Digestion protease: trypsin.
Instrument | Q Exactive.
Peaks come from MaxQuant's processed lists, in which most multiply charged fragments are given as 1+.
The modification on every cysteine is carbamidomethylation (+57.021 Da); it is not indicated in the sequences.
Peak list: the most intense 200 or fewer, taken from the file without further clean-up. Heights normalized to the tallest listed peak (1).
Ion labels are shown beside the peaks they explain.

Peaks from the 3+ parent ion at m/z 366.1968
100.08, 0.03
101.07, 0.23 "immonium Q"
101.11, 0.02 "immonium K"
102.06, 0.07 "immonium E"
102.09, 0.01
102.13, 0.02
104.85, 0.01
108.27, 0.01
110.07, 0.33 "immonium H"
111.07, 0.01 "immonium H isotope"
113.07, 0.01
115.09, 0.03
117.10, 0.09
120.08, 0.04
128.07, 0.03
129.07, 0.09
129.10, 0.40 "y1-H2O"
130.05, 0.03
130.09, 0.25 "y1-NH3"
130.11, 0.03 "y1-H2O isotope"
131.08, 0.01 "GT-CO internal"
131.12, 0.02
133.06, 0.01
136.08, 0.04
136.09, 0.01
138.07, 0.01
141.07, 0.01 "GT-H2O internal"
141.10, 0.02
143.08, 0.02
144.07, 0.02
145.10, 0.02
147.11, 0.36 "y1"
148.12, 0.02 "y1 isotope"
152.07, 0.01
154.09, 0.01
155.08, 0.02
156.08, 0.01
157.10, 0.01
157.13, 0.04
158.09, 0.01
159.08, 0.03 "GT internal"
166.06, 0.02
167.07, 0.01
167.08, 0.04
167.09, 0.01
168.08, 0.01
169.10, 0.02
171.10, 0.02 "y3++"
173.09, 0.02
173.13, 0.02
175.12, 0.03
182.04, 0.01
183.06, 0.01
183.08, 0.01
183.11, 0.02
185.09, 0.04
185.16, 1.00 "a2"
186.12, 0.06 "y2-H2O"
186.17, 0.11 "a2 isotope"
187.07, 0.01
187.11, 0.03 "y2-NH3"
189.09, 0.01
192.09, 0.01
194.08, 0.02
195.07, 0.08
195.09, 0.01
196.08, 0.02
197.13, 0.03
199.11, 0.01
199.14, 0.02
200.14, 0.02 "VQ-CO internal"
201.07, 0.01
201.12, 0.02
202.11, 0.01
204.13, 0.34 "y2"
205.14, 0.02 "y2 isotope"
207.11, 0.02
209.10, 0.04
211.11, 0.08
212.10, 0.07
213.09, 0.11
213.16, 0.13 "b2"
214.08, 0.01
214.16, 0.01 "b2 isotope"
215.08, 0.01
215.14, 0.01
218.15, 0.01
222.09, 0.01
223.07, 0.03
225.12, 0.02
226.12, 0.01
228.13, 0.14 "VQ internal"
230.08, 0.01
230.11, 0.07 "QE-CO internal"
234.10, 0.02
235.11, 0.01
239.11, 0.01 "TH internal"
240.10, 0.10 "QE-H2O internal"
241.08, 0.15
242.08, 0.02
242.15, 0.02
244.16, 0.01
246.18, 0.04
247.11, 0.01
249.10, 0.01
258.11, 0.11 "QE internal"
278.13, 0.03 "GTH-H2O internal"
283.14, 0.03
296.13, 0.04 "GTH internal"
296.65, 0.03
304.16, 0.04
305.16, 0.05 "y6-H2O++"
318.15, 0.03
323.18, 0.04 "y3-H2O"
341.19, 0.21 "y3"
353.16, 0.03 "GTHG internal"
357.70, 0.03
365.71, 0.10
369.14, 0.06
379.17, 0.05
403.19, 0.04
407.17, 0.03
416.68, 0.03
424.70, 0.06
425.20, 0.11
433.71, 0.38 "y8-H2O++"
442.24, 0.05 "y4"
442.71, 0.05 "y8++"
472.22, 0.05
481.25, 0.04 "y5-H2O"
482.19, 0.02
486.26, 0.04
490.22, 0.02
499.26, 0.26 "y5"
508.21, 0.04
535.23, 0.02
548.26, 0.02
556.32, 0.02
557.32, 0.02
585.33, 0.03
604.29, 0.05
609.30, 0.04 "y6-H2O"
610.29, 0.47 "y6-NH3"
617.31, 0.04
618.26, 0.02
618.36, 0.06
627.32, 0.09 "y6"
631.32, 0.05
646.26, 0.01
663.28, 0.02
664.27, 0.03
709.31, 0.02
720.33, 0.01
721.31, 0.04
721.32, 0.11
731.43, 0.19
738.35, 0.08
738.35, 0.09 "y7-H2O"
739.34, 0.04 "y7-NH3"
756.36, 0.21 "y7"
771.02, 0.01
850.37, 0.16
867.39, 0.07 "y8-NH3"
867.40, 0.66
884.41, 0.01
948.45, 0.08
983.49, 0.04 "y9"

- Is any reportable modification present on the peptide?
  No, nothing to report.

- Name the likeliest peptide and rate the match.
  LVQEQGTHGK [firm, 99%]

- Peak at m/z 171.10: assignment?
  m/z 171.10: y3++, the last 3 residues (HGK), charge 2+.

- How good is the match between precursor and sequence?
  A theoretical m/z of 366.1964 puts the error at +1.2 ppm.

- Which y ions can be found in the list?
  y1, y2, y3, y4, y5, y6, y7, y8 and y9.